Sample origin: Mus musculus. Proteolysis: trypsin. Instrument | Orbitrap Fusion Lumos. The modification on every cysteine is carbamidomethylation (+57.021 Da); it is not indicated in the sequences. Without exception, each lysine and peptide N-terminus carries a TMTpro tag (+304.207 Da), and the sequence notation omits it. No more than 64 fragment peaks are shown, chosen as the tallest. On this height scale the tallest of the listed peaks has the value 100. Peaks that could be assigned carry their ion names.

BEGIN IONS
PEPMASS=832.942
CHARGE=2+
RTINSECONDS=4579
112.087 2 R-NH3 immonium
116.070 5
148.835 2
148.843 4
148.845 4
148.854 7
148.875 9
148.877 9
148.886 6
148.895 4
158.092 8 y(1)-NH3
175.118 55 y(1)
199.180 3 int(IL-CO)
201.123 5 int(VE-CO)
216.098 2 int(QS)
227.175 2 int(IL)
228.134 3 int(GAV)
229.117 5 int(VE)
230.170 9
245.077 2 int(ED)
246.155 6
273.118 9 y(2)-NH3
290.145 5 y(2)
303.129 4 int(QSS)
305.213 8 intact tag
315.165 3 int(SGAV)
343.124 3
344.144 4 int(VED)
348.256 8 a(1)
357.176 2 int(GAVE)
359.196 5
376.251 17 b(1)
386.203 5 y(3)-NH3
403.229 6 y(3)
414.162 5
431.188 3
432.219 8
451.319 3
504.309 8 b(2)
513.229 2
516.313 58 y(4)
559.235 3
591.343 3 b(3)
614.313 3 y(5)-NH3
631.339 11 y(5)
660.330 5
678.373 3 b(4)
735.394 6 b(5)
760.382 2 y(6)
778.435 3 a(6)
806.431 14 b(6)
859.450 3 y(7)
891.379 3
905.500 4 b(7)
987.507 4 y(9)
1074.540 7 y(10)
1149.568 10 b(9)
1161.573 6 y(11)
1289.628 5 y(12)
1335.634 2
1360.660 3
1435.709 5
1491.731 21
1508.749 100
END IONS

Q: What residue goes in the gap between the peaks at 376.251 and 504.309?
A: The difference is 128.058, which corresponds to glutamine (Q), residue mass 128.059.

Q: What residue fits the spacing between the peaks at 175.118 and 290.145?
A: The match is aspartate (D): gap 115.027, residue mass 115.027.

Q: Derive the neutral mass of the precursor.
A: The calculation (m/z − 1.00728) × 2 returns 1663.869 Da.

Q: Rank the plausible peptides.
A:
* AQSSGAVEDILDR (0.99)

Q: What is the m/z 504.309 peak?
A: m/z 504.309 represents b(2), namely the first 2 residues (AQ), charge 1+.

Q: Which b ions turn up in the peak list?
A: b1, b2, b3, b4, b5, b6, b7 and b9.

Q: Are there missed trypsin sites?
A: No missed sites.

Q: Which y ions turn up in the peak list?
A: y1, y2, y3, y4, y5, y6, y7, y9, y10, y11 and y12.